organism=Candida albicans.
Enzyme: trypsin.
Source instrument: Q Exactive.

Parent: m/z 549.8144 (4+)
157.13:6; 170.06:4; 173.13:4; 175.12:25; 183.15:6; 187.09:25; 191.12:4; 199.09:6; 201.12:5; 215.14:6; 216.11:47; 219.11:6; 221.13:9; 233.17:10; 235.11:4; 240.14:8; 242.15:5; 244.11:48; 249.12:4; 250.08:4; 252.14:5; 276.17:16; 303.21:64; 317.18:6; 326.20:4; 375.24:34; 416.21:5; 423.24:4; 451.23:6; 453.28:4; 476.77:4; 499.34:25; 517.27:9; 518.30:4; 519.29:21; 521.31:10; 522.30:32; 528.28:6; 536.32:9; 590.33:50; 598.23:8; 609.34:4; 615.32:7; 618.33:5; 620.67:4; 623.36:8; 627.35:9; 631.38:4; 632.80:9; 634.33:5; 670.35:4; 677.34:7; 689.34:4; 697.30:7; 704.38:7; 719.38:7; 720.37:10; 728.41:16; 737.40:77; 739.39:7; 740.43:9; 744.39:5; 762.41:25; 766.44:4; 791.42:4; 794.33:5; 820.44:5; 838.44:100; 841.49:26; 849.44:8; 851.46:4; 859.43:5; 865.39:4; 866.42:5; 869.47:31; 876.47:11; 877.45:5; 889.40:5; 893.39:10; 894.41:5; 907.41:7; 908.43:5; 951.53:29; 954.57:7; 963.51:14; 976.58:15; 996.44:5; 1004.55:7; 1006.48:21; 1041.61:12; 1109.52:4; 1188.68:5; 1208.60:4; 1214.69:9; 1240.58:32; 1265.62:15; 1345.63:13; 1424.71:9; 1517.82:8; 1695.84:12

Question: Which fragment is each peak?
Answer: 175.12 y1 +R, 276.17 y2 +T, 423.24 y3 +F, 536.32 y4 +L, 762.41 y6 +PE, 876.47 y7 +N, 1004.55 y8 +K, 1214.69 y10 +PL, 528.28 b4, 627.35 b5 +V, 740.43 b6 +I, 869.47 b7 +E, 766.44 b13++, 519.29 y4-NH3, 859.43 y7-NH3, 191.12 b3-H2O++, 609.34 b5-H2O, 851.46 b7-H2O, 215.14 a2

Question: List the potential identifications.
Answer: ELREVIELPLKNPELFTR (99%)
Further peaks fit a co-eluting peptide: IQFAFSILNDPVKR, 3+, precursor 549.98. Ions: 242.15 b2, 303.21 y2, 499.34 y4, 728.41 y6, 841.49 y7, 954.57 y8, 1041.61 y9, 1188.68 y10